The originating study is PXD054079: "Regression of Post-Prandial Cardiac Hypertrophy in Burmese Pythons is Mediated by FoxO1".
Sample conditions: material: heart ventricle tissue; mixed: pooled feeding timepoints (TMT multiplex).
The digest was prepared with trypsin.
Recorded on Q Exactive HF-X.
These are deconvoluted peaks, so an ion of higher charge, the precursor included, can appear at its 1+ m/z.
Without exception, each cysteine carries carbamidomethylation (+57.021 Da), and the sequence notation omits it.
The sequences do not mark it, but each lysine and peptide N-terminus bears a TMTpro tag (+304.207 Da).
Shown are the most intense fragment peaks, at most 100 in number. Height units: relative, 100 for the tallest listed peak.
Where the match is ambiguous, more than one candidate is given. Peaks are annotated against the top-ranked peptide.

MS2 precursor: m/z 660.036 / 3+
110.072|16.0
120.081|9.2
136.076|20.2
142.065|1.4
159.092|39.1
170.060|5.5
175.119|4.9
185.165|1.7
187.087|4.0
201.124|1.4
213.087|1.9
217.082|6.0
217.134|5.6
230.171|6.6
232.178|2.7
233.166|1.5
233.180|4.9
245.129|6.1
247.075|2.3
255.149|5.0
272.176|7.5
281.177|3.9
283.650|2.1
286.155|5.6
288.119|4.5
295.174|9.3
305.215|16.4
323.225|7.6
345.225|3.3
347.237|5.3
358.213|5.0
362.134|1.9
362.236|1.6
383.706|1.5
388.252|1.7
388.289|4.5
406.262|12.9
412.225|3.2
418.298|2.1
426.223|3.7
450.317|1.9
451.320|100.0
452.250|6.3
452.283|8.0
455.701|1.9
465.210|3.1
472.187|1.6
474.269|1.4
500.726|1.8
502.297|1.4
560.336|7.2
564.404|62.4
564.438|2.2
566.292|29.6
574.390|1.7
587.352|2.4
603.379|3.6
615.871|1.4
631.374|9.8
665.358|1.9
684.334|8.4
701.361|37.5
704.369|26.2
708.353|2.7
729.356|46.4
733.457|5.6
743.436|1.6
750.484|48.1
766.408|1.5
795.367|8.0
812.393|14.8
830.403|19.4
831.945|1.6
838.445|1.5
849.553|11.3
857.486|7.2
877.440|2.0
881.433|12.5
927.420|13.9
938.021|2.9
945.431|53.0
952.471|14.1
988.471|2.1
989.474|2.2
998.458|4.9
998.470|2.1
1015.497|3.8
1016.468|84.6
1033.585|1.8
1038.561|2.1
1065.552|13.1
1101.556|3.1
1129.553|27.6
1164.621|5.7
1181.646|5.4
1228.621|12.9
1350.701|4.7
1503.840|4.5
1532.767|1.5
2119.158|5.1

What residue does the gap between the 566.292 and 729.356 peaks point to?
Gap: 163.064 | Match: tyrosine (Y) | Residue mass: 163.063

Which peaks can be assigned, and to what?
451.320 -> y1 +K | 564.404 -> y2 +L | 750.484 -> y3 +W | 849.553 -> y4 +V | 452.250 -> b1 +M[Oxidation] | 566.292 -> b2 +N | 729.356 -> b3 +Y | 830.403 -> b4 +T | 945.431 -> b5 +D | 1016.468 -> b6 +A | 1129.553 -> b7 +L | 1228.621 -> b8 +V | 733.457 -> y3-17 | 502.297 -> b2-64 | 665.358 -> b3-64 | 766.408 -> b4-64 | 812.393 -> b4-18 | 881.433 -> b5-64 | 927.420 -> b5-18 | 952.471 -> b6-64 | 998.458 -> b6-18 | 1065.552 -> b7-64 | 1164.621 -> b8-64 | 1350.701 -> b9-64 | 701.361 -> a3 | 988.471 -> a6 | 1101.556 -> a7 | 217.082 -> internal TD | 286.155 -> internal VW | 288.119 -> internal TDA | 136.076 -> imm. Y | 159.092 -> imm. W | 305.215 -> cleaved tag | 989.474 -> a6 iso1

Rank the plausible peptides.
  M[Oxidation]NYTDALVWLK, probability 0.99